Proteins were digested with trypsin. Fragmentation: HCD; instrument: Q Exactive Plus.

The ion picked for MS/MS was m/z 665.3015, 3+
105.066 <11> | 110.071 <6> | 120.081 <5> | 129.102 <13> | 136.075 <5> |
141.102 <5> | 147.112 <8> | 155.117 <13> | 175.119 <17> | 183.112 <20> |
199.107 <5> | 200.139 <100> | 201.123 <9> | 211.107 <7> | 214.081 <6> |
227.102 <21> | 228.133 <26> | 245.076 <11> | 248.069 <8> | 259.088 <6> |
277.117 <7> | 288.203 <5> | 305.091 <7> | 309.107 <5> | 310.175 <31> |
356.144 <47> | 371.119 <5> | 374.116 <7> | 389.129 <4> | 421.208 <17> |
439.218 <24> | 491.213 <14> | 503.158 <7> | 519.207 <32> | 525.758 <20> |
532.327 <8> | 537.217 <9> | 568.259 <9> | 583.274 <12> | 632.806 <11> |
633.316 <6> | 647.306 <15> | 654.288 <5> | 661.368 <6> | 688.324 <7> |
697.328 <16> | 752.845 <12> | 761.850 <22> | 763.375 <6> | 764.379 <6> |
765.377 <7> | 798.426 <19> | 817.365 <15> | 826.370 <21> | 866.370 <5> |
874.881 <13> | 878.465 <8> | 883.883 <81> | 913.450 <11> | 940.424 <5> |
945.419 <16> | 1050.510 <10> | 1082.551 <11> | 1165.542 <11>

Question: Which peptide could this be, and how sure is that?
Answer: NLDEEEVDHDHEMILR (confidence 99%)

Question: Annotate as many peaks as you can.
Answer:
200.139 → a(2)
883.883 → y(14)(2+)
228.133 → b(2)
761.850 → y(12)(2+)
826.370 → y(13)(2+)
525.758 → y(8)(2+)
798.426 → y(6)
175.119 → y(1)
697.328 → y(11)(2+)
817.365 → y(13)-18(2+)
874.881 → y(14)-18(2+)
752.845 → y(12)-18(2+)
583.274 → y(9)(2+)
913.450 → y(7)
632.806 → y(10)(2+)
1165.542 → y(9)
245.076 → int DE
1050.510 → y(8)
532.327 → y(4)
688.324 → y(11)-18(2+)
211.107 → b(2)-17
503.158 → int DEEE
374.116 → int DEE
110.071 → imm. H
661.368 → y(5)
288.203 → y(2)
940.424 → y(15)(2+)